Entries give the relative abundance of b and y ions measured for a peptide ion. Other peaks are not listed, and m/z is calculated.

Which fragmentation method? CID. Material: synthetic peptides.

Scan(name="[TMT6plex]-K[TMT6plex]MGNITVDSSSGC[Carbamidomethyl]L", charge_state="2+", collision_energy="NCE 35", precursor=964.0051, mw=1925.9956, x=[292.133, 436.186, 523.218, 587.428, 601.870, 610.250, 659.384, 702.900, 718.469, 725.277, 746.416, 775.490, 789.932, 818.442, 824.345, 889.533, 898.458, 925.393, 1002.617, 1103.665, 1202.733, 1317.760, 1404.792, 1491.824, 1635.878], rel_int=[1, 1, 2, 13, 9, 4, 100, 15, 4, 3, 14, 5, 10, 13, 1, 18, 23, 3, 15, 11, 18, 19, 5, 3, 2], assignment=["y2", "y4", "y5", "b1", "b7^2", "y6", "b8^2", "b9^2", "b2", "y7", "b10^2", "b3", "b11^2", "b12^2", "y8", "b4", "b13^2", "y9", "b5", "b6", "b7", "b8", "b9", "b10", "b12"])

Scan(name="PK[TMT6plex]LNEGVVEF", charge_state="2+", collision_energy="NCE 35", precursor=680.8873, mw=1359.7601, x=[295.129, 394.197, 406.247, 434.758, 455.318, 484.292, 493.266, 533.827, 550.287, 568.402, 598.348, 632.361, 793.373, 811.488, 868.509, 906.457, 967.577, 1066.646], rel_int=[3, 7, 6, 7, 10, 31, 1, 47, 3, 15, 100, 1, 3, 13, 4, 4, 46, 24], assignment=["y2", "y3", "b5^2", "b6^2", "b2", "b7^2", "y4", "b8^2", "y5", "b3", "b9^2", "y9^2", "y7", "b5", "b6", "y8", "b7", "b8"])

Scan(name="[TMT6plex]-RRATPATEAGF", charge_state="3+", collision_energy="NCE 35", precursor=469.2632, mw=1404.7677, x=[166.086, 223.108, 294.145, 441.777, 492.301, 556.822, 592.341, 613.410, 620.852], rel_int=[10, 9, 1, 2, 3, 24, 57, 2, 100], assignment=["y1", "y2", "y3", "b6^2", "b7^2", "b8^2", "b9^2", "b3", "b10^2"])

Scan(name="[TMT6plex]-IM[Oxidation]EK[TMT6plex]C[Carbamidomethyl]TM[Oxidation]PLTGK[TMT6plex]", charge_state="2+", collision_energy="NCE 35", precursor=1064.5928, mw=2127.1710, x=[433.297, 534.345, 744.482, 755.430, 992.565, 1384.704], rel_int=[25, 25, 100, 25, 25, 50], assignment=["y2", "y3", "y5", "y9^2", "y7", "b7"])

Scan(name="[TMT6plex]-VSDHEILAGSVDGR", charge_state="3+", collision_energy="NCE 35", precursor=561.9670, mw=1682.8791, x=[175.119, 223.622, 232.140, 329.239, 331.167, 334.682, 347.167, 387.709, 399.203, 416.271, 444.251, 446.236, 455.745, 508.772, 512.287, 531.298, 533.268, 547.806, 576.317, 577.302, 590.289, 619.833, 634.815, 661.326, 668.357, 669.367, 678.331, 726.880, 755.391, 774.410, 797.399, 887.495, 910.483], rel_int=[7, 1, 15, 6, 2, 4, 6, 8, 41, 4, 4, 13, 53, 5, 76, 20, 28, 100, 18, 5, 58, 10, 2, 47, 7, 9, 4, 36, 22, 36, 3, 12, 2], assignment=["y1", "y4^2", "y2", "b1", "y7^2", "b4^2", "y3", "y8^2", "b5^2", "b2", "y9^2", "y4", "b6^2", "y10^2", "b7^2", "b3", "y5", "b8^2", "b9^2", "y11^2", "y6", "b10^2", "y12^2", "y7", "b4", "b11^2", "y13^2", "b12^2", "b13^2", "y8", "b5", "y9", "b6"])

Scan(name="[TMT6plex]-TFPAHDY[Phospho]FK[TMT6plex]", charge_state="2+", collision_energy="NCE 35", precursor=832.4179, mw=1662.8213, x=[331.218, 376.276, 478.286, 523.344, 593.778, 646.376, 667.313, 766.374, 783.435, 881.401, 898.462, 1018.460, 1089.497, 1186.550, 1288.560, 1333.618], rel_int=[3, 4, 9, 1, 1, 3, 3, 10, 100, 3, 7, 4, 3, 13, 1, 1], assignment=["b1", "y1", "b2", "y2", "y7^2", "b4", "y8^2", "y3", "b5", "y4", "b6", "y5", "y6", "y7", "b8", "y8"])

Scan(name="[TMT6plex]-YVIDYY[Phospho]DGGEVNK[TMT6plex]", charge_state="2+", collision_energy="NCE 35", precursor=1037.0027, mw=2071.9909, x=[376.276, 393.234, 416.740, 490.319, 492.302, 589.387, 605.386, 677.300, 718.430, 720.413, 775.451, 791.355, 832.473, 883.476, 947.500, 1126.506, 1190.529, 1241.533, 1298.554, 1353.593, 1355.576, 1468.620, 1484.618, 1581.703, 1583.687, 1680.772, 1697.730], rel_int=[11, 18, 1, 11, 25, 12, 22, 1, 3, 76, 7, 2, 100, 15, 11, 7, 9, 68, 3, 50, 5, 23, 11, 15, 8, 8, 7], assignment=["y1", "b1", "y6^2", "y2", "b2", "y3", "b3", "y9^2", "y4", "b4", "y5", "y11^2", "y6", "b5", "y7", "b6", "y8", "b7", "b8", "y9", "b9", "y10", "b10", "y11", "b11", "y12", "b12"])